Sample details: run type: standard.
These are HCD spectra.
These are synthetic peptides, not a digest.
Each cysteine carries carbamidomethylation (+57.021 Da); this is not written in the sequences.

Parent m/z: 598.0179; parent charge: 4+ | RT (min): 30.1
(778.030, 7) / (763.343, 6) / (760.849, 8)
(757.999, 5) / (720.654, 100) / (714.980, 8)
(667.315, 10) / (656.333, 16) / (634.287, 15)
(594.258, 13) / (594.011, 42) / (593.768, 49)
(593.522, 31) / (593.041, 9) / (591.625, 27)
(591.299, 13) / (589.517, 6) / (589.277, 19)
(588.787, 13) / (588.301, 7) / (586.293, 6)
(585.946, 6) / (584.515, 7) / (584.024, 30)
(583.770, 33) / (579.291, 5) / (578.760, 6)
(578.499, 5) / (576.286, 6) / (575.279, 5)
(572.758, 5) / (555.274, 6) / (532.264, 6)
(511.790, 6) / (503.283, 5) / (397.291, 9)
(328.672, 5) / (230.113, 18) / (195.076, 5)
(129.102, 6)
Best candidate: TQCVGWHSVENRWDQQACK
Probability correct: 0.90
Elemental formula: C100H149N33O32S2 | Calculated monoisotopic mass: 2388.0488 Da | Intensity explained: 40% | Backbone bonds with an ion: 4 of 18 | Precursor neutral mass: 2388.042 Da | Residues the ladder does not order: V4-H7, S8-K19
Labelled peaks:
y12^2	760.849
y16^3	667.315
y17^3	720.654
y18^3	763.343
y18^4	572.758
b2	230.113
y1-H2O	129.102
parent-H2O^4	593.522
parent-NH3^4	593.768